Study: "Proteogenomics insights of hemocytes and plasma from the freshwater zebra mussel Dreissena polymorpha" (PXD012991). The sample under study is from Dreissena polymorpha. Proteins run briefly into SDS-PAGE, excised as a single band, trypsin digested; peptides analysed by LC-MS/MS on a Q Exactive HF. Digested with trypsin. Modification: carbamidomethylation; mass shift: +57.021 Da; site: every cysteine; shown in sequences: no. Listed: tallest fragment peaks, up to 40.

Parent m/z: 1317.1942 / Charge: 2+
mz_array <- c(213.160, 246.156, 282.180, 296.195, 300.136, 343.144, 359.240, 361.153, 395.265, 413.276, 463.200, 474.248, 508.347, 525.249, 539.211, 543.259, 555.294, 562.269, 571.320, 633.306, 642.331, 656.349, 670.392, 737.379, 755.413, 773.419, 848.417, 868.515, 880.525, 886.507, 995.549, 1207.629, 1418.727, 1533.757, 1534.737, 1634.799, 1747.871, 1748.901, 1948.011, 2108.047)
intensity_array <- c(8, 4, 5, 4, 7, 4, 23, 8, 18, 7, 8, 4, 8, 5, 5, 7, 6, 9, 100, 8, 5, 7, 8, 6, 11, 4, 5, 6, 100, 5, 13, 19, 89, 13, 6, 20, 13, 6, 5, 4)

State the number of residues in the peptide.
A total of 24 residues.

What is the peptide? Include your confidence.
VLLSICSLLTDPNPDDPLVPDIAR
Reliability: 99%
Competing matches: -

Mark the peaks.
213.160: b2
246.156: y2
343.144: internal-SIC-H2O
359.240: y3
361.153: internal-SIC
395.265: b4-H2O
413.276: b4
508.347: b5-H2O
539.211: internal-PNPDD
571.320: y5
670.392: y6
755.413: b7-H2O
773.419: b7
880.525: y8
886.507: b8
995.549: y9
1207.629: y11
1418.727: y13
1533.757: y14
1634.799: y15
1747.871: y16
1948.011: y18
2108.047: y19

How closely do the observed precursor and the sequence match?
The mass error is -1.7 ppm, as the calculated m/z is 1317.1964.